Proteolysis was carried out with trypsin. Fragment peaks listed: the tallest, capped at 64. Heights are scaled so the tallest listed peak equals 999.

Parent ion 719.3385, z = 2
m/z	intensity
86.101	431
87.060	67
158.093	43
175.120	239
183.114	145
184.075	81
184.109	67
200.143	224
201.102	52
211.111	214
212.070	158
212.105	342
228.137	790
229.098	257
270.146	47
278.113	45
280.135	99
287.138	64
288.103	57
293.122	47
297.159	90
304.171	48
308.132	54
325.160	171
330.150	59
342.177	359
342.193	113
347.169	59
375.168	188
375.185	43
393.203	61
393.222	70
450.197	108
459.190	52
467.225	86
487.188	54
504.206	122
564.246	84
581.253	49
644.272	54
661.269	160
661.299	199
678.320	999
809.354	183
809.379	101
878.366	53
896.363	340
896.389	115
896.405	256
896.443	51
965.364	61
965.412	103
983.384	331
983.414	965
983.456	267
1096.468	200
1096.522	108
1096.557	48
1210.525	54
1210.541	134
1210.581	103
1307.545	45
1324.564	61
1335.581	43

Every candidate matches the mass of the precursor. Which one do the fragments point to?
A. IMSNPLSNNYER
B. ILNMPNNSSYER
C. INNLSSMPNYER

C: INNLSSMPNYER. Match counts for b and y ions: 2 for A, 2 for B and 10 for C.

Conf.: 0.99
Explained peaks: 678.32 is y5 | 983.41 is y8 | 228.14 is b2 | 342.18 is b3 | 175.12 is y1 | 200.14 is a2 | 211.11 is b2-NH3 | 661.30 is y5-NH3 | 375.17 is int PNY | 809.35 is y6 | 1210.54 is y10 | 504.21 is int PNYE | 896.39 is y7 | 1096.52 is y9 | 450.20 is y3-NH3 | 965.41 is y8-H2O | 467.23 is y3 | 564.25 is y4-NH3 | 287.14 is y2-NH3 | 878.37 is y7-H2O | 1307.55 is y11-NH3 | 278.11 is int NY | 158.09 is y1-NH3